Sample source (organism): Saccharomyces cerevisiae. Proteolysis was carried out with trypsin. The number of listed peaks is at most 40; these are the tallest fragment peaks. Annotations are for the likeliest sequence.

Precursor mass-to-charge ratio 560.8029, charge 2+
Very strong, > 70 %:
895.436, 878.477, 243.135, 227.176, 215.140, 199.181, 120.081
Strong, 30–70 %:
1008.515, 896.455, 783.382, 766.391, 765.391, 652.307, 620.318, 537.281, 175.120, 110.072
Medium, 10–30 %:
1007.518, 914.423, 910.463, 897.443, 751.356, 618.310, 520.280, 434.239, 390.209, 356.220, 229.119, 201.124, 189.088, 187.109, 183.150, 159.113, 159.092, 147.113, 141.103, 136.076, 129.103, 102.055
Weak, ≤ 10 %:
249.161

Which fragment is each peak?
b2 243.135
int(LL-CO) 199.181
immonium F 120.081
int(LL) 227.176
y8 878.477
a2 215.140
y6 652.307
y5 537.281
y7 765.391
y1 175.120
y9 1007.518
b3 356.220
int(LD-CO) 201.124
y4 390.209
immonium E 102.055
int(LD) 229.119

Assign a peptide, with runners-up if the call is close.
IELLDFGASR
Match confidence: 0.99
Next best: none close